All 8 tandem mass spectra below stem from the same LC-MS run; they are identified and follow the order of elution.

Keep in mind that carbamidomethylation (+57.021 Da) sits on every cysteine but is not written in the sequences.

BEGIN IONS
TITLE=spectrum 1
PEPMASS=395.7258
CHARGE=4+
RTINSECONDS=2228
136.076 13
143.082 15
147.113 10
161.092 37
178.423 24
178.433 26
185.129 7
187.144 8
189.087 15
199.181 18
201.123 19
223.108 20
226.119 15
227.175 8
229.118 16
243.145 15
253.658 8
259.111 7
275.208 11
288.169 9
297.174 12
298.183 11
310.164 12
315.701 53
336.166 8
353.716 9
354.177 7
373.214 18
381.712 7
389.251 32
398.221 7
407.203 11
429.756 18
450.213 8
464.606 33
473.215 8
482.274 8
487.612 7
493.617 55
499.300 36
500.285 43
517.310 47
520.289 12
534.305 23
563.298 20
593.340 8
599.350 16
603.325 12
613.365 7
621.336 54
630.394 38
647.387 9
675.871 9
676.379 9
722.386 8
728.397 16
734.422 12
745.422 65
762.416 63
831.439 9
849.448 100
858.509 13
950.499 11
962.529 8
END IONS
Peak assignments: y1+ +K 147.113 | y2+ +K 275.208 | y3+ +N 389.251 | y4+ +Q 517.310 | y5+ +I 630.394 | y5++ 315.701 | y6+ +D 745.422 | y6++ 373.214 | y7+ +L 858.509 | y7++ 429.756 | y11+++ 464.606 | y12+++ +S 493.617 | b2+ +TS 189.087 | b5+ +YRL 621.336 | b6+ +T 722.386 | b8+ +LD 950.499 | y4-H2O+ 499.300 | y4-NH3+ 500.285 | y5-NH3+ 613.365 | y6-NH3+ 728.397 | b5-H2O+ 603.325 | a2+ 161.092 | a5+ 593.340 | internal-LD-CO 201.123 | internal-LD 229.118 | internal-NK 243.145 | internal-SYR 407.203 | internal-SYRL 520.289 | internal-YRLT 534.305 | imm Y 136.076
First choice: TSYRLTLDIQNKK (99%)
Chemical formula: C69H118N20O22
Cleavages seen: 10 of 12
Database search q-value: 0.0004
Source protein: Apolipoprotein B-100 (APOB, P04114)
Protein positions: 1088-1100

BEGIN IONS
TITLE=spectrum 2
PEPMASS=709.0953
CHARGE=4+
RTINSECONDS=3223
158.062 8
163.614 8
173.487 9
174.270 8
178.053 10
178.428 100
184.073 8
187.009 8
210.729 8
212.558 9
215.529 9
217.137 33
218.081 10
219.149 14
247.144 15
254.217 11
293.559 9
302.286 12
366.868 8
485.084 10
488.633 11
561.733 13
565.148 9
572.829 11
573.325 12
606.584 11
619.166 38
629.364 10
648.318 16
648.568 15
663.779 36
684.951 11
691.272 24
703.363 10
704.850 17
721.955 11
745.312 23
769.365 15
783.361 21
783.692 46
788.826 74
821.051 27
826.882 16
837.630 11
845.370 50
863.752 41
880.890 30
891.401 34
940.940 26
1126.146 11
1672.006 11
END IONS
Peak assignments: y10++ 561.733 | y12++ +GF 663.779 | y13++ +Y 745.312 | y14++ +S 788.826 | y15++ +L 845.370 | y16++ +A 880.890 | y22+++ 783.361 | y23+++ +L 821.051 | y24+++ +K 863.752 | b11++ 572.829 | b12++ +L 629.364 | a2+ 217.137 | y22+++ 13C 783.692
First choice: MIKLTTGKEAALSYGFYGCHCGVGGR (90%)
Chemical formula: C123H193N35O36S3
Cleavages seen: 9 of 25
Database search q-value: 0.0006
Source protein: Phospholipase A2, membrane associated (PLA2G2A, P14555)
Protein positions: 28-53

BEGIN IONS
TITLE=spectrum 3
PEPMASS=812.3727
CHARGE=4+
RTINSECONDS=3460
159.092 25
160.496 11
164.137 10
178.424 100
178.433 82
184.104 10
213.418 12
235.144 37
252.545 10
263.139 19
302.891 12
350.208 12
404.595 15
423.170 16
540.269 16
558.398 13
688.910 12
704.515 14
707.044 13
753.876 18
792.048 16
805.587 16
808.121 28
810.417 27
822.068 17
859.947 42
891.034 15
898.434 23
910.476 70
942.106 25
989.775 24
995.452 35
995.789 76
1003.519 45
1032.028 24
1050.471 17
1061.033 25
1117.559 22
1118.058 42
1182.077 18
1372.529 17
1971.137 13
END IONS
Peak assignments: y13++ 753.876 | y14++ +I 810.417 | y15++ +V 859.947 | y16++ +T 910.476 | y17++ +W 1003.519 | y18++ +G 1032.028 | y20++ +NG 1117.559 | y21++ +E 1182.077 | y22+++ +T 822.068 | y25+++ +DMN 942.106 | y26+++ +C 995.452 | b2+ +VY 263.139 | b3+ +C 423.170 | a2+ 235.144 | parent-NH3++++ 808.121 | imm W 159.092 | y26+++ 13C 995.789 | y20++ 13C 1118.058
First choice: VYCDMNTENGGWTVIQNRQDGSVDFGRK (90%)
Chemical formula: C136H208N42O47S2
Cleavages seen: 11 of 27
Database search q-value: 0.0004
Source protein: Fibrinogen beta chain (FGB, P02675)
Protein positions: 268-295

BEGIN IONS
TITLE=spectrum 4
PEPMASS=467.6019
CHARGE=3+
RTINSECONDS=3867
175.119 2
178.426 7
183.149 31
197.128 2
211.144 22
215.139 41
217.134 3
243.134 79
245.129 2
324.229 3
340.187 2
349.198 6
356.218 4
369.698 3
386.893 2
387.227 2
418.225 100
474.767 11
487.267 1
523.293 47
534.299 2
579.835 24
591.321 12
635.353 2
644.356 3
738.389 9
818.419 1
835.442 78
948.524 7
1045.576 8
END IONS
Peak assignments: y1+ +R 175.119 | y5+ 534.299 | y6+ +G 591.321 | y7+ +F 738.389 | y7++ 369.698 | y8+ +P 835.442 | y8++ 418.225 | y9+ +L 948.524 | y9++ 474.767 | y10+ +P 1045.576 | y10++ 523.293 | y10+++ 349.198 | y11++ +I 579.835 | y11+++ 386.893 | y12++ +E 644.356 | b2+ +IE 243.134 | b3+ +I 356.218 | y8-NH3+ 818.419 | y12-H2O++ 635.353 | a2+ 215.139 | internal-IP-CO 183.149 | internal-IP 211.144 | internal-PF-CO 217.134 | internal-PF 245.129 | internal-IPL 324.229 | internal-EIP 340.187 | internal-PFGGK 487.267 | y11+++ 13C 387.227
First choice: IEIPLPFGGKSSR (99%)
Chemical formula: C64H105N17O18
Cleavages seen: 9 of 12
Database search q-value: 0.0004
Source protein: Apolipoprotein B-100 (APOB, P04114)
Protein positions: 1296-1308

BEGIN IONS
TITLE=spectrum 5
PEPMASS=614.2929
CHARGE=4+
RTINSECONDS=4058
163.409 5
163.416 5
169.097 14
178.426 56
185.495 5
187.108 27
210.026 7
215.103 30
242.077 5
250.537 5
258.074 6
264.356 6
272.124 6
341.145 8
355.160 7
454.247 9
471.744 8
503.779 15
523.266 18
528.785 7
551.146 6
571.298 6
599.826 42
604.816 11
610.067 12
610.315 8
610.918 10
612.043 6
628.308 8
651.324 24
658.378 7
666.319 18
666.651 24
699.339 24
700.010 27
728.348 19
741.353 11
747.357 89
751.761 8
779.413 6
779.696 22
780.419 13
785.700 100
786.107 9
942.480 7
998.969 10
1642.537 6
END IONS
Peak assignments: y5+ 523.266 | y6+ +Q 651.324 | y7+ +K 779.413 | y8+ +Y 942.480 | y8++ 471.744 | y16++ 998.969 | y16+++ 666.319 | y17+++ +V 699.339 | y18+++ +S 728.348 | y19+++ +G 747.357 | y20+++ +D 785.700 | b2+ +VD 215.103 | b3+ +G 272.124 | b4-H2O+ 341.145 | a2+ 187.108 | y16+++ 13C 666.651
First choice: VDGSVDFYRDWATYKQGFGSR (90%)
Chemical formula: C111H156N30O34
Cleavages seen: 9 of 20
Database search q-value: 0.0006
Source protein: Ficolin-2 (FCN2, Q15485)
Protein positions: 149-169

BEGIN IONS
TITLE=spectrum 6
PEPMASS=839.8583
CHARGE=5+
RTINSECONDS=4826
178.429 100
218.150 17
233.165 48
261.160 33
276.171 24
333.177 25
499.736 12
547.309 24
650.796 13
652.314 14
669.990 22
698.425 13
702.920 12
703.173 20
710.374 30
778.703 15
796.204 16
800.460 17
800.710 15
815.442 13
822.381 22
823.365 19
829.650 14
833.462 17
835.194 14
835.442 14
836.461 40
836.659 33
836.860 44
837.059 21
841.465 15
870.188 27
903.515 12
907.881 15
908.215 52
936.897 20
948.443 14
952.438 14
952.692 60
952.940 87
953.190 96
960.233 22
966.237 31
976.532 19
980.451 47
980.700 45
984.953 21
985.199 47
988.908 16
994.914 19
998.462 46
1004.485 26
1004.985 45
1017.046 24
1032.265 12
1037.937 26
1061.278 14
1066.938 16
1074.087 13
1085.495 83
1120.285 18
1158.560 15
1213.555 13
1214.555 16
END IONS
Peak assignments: y2+ +AK 218.150 | y3+ +D 333.177 | y5+ +TL 547.309 | y6+ +Y 710.374 | y8+ +CQ 998.462 | y8++ 499.736 | y9+ +S 1085.495 | y10+ +Q 1213.555 | y11++ +S 650.796 | b2+ +FK 276.171 | b24+++ 870.188 | b25+++ +I 907.881 | b26+++ +S 936.897 | b28+++ +SS 994.914 | y8-H2O+ 980.451 | parent-NH3^5 836.461 | parent-NH3^5 13C 836.659 | parent-NH3^5 13C2 836.860 | parent-NH3^5 13C3 837.059 | y10+ 13C 1214.555
First choice: FKPIRTGISPLALIKGM(ox)TRPLSTLISSSQSCQYTLDAK (90%)
Chemical formula: C185H312N50O56S2
Cleavages seen: 12 of 37
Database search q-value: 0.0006
Source protein: Apolipoprotein B-100 (APOB, P04114)
Protein positions: 215-252

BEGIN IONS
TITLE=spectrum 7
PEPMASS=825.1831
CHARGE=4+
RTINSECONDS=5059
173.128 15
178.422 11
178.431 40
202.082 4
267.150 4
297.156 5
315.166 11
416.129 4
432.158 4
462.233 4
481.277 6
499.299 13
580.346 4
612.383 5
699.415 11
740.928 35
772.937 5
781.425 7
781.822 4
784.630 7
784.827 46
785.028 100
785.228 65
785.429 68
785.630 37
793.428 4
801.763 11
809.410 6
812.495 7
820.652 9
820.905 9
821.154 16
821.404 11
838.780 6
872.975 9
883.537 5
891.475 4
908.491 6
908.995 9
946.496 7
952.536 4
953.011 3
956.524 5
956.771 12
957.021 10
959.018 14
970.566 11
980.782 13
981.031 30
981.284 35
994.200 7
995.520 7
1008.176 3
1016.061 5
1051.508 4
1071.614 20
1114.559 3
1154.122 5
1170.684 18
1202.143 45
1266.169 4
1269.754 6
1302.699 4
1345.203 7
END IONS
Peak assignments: y15++ 872.975 | y16++ +A 908.491 | y17++ +T 959.018 | y21++ 1202.143 | y21+++ 801.763 | y22++ +Q 1266.169 | y24++ +SA 1345.203 | b2+ +NS 202.082 | b3+ +L 315.166 | b4+ +F 462.233 | b3-H2O+ 297.156 | y16++ 13C 908.995
First choice: NSLFFSAQPFEITASTNNEGNLKVRFPLR (90%)
Chemical formula: C149H229N41O44
Cleavages seen: 9 of 28
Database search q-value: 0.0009
Source protein: Apolipoprotein B-100 (APOB, P04114)
Protein positions: 3035-3063

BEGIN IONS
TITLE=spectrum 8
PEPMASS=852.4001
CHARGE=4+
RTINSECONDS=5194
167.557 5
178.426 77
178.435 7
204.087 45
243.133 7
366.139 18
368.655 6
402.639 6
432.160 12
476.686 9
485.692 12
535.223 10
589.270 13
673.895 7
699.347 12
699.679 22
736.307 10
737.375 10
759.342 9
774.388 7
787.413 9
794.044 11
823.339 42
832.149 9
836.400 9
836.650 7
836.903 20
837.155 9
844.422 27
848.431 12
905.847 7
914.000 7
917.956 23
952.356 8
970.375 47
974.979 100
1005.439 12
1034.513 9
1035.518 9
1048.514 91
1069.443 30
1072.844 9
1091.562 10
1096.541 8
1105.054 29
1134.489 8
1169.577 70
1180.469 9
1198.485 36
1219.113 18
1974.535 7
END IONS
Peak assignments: y5+ 589.270 | y6+ +M(ox) 736.307 | y6++ 368.655 | y7+ +S 823.339 | y8+ +M(ox) 970.375 | y8++ 485.692 | y9+ +V 1069.443 | y9++ 535.223 | y10+ +E 1198.485 | b13++ 737.375 | b15++ +VD 844.422 | b16++ +F 917.956 | b17++ +N 974.979 | b18++ +F 1048.514 | b18+++ 699.347 | b19++ +L 1105.054 | b20++ +E 1169.577 | b21++ +V 1219.113 | y7-CH4SO+ 759.342 | y8-H2O+ 952.356 | y8-H2O++ 476.686 | y9-CH4SO+ 1005.439 | y10-CH4SO+ 1134.489 | y10-H2O+ 1180.469 | b19-NH3++ 1096.541 | parent-CH4SO++++ 836.400 | internal-LE 243.133 | b18+++ 13C 699.679 | parent-CH4SO++++ 13C 836.650 | parent-CH4SO++++ 13C2 836.903 | parent-CH4SO++++ 13C3 837.155
First choice: GRFPLYNLGFGHNVDFNFLEVM(ox)SM(ox)ENNGR (90%)
Chemical formula: C151H220N42O45S2
Cleavages seen: 11 of 28
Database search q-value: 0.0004
Source protein: Inter-alpha-trypsin inhibitor heavy chain H1 (ITIH1, P19827)
Protein positions: 426-454

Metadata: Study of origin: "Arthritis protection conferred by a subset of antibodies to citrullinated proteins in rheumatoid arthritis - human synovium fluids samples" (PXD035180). The biological source of the sample is Homo sapiens. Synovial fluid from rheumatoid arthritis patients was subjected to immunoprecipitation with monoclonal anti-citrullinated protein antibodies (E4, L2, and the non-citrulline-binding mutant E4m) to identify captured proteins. Conditions of this sample: material: synovial fluid, immunoprecipitated; clinical group: rheumatoid arthritis. enzyme=trypsin. The spectra come from Orbitrap Fusion Lumos, and fragmentation was by HCD.